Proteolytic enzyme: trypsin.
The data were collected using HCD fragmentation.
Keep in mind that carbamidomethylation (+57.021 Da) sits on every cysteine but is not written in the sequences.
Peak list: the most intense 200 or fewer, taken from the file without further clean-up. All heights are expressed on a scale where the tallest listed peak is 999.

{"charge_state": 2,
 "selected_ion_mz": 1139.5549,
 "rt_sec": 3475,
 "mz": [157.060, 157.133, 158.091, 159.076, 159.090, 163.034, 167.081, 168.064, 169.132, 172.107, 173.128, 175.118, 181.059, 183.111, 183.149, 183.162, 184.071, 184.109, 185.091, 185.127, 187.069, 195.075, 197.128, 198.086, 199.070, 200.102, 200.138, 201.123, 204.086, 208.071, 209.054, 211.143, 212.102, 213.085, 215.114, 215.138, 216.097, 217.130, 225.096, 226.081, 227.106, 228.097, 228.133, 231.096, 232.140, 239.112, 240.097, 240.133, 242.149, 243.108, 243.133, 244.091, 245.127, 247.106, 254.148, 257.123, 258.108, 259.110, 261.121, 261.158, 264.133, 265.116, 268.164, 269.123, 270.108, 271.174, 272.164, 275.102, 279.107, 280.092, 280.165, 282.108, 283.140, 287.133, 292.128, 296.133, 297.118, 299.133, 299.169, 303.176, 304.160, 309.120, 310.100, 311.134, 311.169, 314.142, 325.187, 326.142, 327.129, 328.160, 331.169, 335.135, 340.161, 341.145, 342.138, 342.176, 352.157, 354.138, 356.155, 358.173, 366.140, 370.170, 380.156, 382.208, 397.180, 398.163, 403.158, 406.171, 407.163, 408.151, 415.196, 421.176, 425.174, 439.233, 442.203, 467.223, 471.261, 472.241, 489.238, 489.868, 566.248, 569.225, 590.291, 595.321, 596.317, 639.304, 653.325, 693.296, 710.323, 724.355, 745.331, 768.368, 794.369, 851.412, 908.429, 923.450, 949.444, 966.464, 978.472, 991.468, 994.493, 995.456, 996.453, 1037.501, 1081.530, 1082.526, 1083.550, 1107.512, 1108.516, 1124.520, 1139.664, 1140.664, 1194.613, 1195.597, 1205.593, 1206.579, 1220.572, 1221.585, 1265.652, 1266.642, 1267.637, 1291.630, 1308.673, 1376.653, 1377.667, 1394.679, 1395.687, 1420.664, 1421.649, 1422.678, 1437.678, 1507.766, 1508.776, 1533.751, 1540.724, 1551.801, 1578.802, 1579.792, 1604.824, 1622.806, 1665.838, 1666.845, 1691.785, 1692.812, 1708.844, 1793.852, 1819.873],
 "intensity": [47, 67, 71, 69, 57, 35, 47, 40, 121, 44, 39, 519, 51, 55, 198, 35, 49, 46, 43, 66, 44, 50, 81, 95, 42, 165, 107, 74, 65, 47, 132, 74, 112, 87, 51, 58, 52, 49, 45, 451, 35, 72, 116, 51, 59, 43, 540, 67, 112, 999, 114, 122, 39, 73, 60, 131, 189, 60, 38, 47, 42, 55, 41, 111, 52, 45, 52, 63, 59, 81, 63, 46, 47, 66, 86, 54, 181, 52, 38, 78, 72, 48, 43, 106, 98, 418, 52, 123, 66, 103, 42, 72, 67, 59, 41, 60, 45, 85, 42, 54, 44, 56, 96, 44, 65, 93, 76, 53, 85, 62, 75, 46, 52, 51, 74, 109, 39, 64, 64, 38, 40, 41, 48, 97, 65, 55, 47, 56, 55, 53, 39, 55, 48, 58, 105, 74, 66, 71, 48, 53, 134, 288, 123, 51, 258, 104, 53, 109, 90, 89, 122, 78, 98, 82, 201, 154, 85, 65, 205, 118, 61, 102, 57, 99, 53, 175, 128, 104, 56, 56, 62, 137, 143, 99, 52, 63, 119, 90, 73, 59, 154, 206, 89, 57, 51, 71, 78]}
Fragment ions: none made
Possible peptides: unknown
Measured neutral mass: 2277.095 Da